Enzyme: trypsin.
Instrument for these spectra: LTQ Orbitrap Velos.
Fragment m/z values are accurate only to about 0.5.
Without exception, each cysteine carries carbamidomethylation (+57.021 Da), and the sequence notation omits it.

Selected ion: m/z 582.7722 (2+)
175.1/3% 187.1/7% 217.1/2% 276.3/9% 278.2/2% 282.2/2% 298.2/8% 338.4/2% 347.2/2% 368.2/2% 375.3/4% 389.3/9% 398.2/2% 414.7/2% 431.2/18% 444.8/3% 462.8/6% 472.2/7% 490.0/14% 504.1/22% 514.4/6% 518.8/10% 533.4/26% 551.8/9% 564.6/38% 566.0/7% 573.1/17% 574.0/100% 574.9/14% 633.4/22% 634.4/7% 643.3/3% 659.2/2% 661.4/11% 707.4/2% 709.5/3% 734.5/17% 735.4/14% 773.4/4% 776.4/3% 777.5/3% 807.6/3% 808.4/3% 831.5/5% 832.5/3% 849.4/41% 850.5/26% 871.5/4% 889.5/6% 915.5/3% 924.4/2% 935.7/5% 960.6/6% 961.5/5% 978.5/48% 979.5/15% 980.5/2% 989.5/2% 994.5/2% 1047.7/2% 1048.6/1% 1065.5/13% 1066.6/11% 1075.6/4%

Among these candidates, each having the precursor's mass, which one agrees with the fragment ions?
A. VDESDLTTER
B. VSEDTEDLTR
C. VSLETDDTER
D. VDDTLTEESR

Answer: B (VSEDTEDLTR).

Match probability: 99%
Annotated peaks: {"175.1": "y1", "187.1": "b2", "276.3": "y2", "298.2": "b3-H2O", "389.3": "y3", "431.2": "b4", "490.0": "y8++", "514.4": "b5-H2O", "533.4": "y9++", "574.0": "prec-H2O++", "633.4": "y5", "634.4": "y5 isotope", "643.3": "b6-H2O", "661.4": "b6", "734.5": "y6", "776.4": "b7", "831.5": "y7-H2O", "832.5": "y7-H2O isotope", "849.4": "y7", "850.5": "y7 isotope", "871.5": "b8-H2O", "889.5": "b8", "978.5": "y8", "979.5": "y8 isotope", "1065.5": "y9", "1066.6": "y9 isotope"}